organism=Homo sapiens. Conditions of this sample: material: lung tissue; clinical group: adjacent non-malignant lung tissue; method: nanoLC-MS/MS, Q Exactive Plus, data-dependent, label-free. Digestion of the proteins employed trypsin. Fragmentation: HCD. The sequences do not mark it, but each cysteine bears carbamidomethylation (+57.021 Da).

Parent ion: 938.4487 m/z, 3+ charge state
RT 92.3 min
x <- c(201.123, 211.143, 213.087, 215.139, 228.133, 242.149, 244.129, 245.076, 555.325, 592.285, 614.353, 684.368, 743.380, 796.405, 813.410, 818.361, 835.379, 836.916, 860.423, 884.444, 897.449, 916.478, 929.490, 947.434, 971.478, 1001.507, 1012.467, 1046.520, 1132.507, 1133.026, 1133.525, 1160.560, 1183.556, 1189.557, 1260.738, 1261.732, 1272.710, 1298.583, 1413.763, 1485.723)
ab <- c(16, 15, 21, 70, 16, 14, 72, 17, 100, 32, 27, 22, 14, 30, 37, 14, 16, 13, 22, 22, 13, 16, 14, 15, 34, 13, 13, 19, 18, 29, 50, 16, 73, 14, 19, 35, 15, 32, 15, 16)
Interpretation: LDDYLNTPLLDEIDPDSAEEPPVSR
Assignment confidence: 90%
Alternatives: none
Chemical formula: C122H189N29O47; Calculated monoisotopic mass: 2812.3291 Da; Error: -1.7 ppm; Explained intensity: 38%; Cleavages seen: 8 of 24; Protein match: Chloride intracellular channel protein 2 (CLIC2, O15247); Neutral mass: 2812.324 Da; Order taken from the database: L1-T7, P8-I13, P15-D16, P21-R25
Fragment annotation: 555.33 y5, 1183.56 y11, 813.41 y7, 971.48 y9, 1298.58 y12, 592.29 y11^2, 884.44 y8, 684.37 y6, 201.12 a2, 835.38 b7, 818.36 b7-17